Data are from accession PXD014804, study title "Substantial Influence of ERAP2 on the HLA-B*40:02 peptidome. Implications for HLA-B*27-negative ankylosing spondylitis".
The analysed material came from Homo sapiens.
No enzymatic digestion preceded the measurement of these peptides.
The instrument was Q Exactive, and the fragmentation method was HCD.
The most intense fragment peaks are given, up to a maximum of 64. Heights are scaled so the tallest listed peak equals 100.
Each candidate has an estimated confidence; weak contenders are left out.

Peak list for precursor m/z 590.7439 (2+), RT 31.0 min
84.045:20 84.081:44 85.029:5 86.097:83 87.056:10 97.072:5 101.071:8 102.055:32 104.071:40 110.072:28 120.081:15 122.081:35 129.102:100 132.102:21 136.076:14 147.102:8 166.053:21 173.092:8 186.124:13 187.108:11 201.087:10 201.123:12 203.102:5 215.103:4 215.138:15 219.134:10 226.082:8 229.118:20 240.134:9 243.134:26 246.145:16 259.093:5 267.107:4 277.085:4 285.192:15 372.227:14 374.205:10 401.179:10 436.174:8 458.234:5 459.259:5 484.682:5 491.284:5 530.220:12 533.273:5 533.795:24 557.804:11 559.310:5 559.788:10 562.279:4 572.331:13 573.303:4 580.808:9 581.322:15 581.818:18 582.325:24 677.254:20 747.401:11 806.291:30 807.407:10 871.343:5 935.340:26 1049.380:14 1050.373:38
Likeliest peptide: REDEM[Oxidation]EENL 0.99
Matched intensity: 30%
Bonds covered: 6 of 8
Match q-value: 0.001
Protein's organism: Homo sapiens
Order taken from the database: R1-D3
Peak assignments:
132.10 → y1
246.15 → y2
401.18 → b3
530.22 → b4
677.25 → b5
806.29 → b6
935.34 → b7
1049.38 → b8
229.12 → y2-NH3
871.34 → b7-CH4SO
84.05 → immonium E-H2O
86.10 → immonium L/I
87.06 → immonium N
102.06 → immonium E